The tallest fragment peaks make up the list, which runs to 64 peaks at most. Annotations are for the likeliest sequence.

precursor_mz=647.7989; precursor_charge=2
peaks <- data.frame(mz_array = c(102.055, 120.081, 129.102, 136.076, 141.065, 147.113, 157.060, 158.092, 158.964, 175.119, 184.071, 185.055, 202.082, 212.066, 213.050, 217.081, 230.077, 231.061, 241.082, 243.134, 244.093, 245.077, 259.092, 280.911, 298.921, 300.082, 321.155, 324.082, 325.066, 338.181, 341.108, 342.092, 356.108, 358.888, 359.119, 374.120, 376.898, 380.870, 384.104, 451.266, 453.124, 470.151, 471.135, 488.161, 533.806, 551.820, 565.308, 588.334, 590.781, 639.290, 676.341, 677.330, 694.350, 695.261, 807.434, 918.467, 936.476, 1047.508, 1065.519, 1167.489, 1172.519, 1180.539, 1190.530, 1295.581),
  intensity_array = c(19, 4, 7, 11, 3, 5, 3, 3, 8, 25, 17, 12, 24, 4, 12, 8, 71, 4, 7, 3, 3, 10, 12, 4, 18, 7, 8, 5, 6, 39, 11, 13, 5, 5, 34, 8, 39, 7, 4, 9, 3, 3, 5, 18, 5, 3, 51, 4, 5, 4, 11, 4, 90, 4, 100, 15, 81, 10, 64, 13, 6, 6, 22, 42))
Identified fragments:
102.055: imm E
136.076: imm Y
158.092: y_1-17
175.119: y_1
202.082: a_2
212.066: b_2-18
213.050: b_2-17
217.081: int(DE-28)
230.077: b_2
241.082: int(EE-18)
243.134: int(EL)
244.093: int(EN)
245.077: int(DE)
259.092: int(EE)
321.155: y_2-17
338.181: y_2
341.108: b_3-18
342.092: b_3-17
356.108: int(DEE-18)
359.119: b_3
374.120: int(DEE)
451.266: y_3
470.151: b_4-18
471.135: b_4-17
488.161: b_4
565.308: y_4
590.781: y_9(2+)
639.290: p-17(2+)
676.341: y_5-18
677.330: y_5-17
694.350: y_5
807.434: y_6
918.467: y_7-18
936.476: y_7
1047.508: y_8-18
1065.519: y_8
1180.539: y_9
Likeliest peptide: NDEELENIYR
Reliability: 99%
Chemical formula: C54H83N15O22 | Share of listed intensity explained: 76% | Protein: Tritrans,polycis-undecaprenyl-diphosphate synthase (geranylgeranyl-diphosphate specific) (uppS, A0A060HKY1) | Taxon: Nitrososphaera viennensis

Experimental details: Organism(s): Nitrososphaera viennensis EN76. Sample conditions: strain: EN76; material: membrane fraction; medium: freshwater medium with ammonium chloride and pyruvate; setting: continuous bioreactor culture; extract: n-dodecyl-beta-D-maltoside solubilised membrane proteins, gel bands. The protease used was trypsin. Instrument: Q Exactive HF. These are deconvoluted peaks, so an ion of higher charge, the precursor included, can appear at its 1+ m/z.